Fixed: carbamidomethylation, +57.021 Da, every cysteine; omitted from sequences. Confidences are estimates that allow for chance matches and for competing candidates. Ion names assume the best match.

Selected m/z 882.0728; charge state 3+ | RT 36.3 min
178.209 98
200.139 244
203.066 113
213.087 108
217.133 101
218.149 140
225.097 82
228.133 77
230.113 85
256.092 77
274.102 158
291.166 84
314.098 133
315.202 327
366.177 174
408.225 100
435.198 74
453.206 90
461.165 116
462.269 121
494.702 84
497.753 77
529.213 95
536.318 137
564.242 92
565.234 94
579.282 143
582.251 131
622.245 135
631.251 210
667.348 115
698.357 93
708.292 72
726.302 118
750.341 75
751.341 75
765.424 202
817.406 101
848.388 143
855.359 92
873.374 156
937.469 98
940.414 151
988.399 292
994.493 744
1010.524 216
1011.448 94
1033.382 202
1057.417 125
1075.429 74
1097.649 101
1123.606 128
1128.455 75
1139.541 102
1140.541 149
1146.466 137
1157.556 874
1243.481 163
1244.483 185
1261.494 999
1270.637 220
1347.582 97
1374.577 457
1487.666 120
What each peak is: b12 at 1261.494; y10 at 1157.556; y9 at 994.493; b13 at 1374.577; b9 at 988.399; y2-18 at 200.139; y11 at 1270.637; b12^2 at 631.251; y6 at 765.424; b12-18 iso1 at 1244.483; b3 at 366.177; b12-18 at 1243.481; int. SEG at 274.102; b8 at 873.374; y10^2 at 579.282; y2 at 218.149; b11 at 1146.466; y4 at 536.318; b12-18^2 at 622.245; b5 at 582.251; b10-18 at 1057.417; b14 at 1487.666; b7 at 726.302; int. DS at 203.066; y10-18 at 1139.541; y3 at 408.225; y8 at 937.469; b10-18^2 at 529.213; b8-18 at 855.359; b5-18 at 564.242; b4 at 453.206; int. TQ at 230.113; b9^2 at 494.702; int. HS at 225.097; y9^2 at 497.753; int. SEG-18 at 256.092; b11-18 at 1128.455; b4-18 at 435.198; b10 at 1075.429; b7-18 at 708.292
Ranking:
1) LDHSEGSFDSADLIYGGDTQKW(kyn)AK 0.60
2) none of these 0.40
Precursor neutral mass: 2643.197 Da

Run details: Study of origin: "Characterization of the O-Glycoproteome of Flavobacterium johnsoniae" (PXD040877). The sample was obtained from Flavobacterium johnsoniae UW101. Sample conditions: strain: UW101; extract: SDS-PAGE gel bands, trypsin digest. Cleavage enzyme: trypsin. The instrument was Orbitrap Fusion Lumos.